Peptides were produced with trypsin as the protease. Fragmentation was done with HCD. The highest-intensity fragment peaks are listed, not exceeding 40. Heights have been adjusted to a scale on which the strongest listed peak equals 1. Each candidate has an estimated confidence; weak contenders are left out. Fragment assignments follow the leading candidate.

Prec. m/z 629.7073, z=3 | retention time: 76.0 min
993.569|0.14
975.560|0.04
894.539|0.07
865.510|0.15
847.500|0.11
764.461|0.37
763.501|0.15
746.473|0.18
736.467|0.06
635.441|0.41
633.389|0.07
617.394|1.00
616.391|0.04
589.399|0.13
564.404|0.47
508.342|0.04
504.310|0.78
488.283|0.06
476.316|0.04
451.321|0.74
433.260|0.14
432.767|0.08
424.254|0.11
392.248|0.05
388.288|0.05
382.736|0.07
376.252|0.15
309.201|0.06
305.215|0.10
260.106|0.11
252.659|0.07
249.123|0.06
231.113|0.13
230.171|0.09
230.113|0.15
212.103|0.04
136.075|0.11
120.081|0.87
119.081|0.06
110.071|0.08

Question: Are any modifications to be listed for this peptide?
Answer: Yes, report a TMTpro tag on the N-terminus and a TMTpro tag on K11.

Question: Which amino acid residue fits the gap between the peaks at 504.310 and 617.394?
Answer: Observed difference: 113.084. Matching residue: leucine or isoleucine (L/I). Residue mass: 113.084.

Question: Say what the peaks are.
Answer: 451.321 y1, 564.404 y2, 635.441 y3, 763.501 y4, 894.539 y5, 376.252 b1, 504.310 b2, 617.394 b3, 764.461 b4, 865.510 b5, 993.569 b6, 746.473 y4-NH3, 847.500 b5-H2O, 975.560 b6-H2O, 476.316 a2, 589.399 a3, 736.467 a4, 212.103 internal TQ-H2O, 230.113 internal TQ, 231.113 internal FT-H2O, 249.123 internal FT, 260.106 internal QM, 120.081 immonium F, 305.215 intact tag

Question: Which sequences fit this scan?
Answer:
- [TMTpro]-AQIFTQMQALK[TMTpro]: 0.99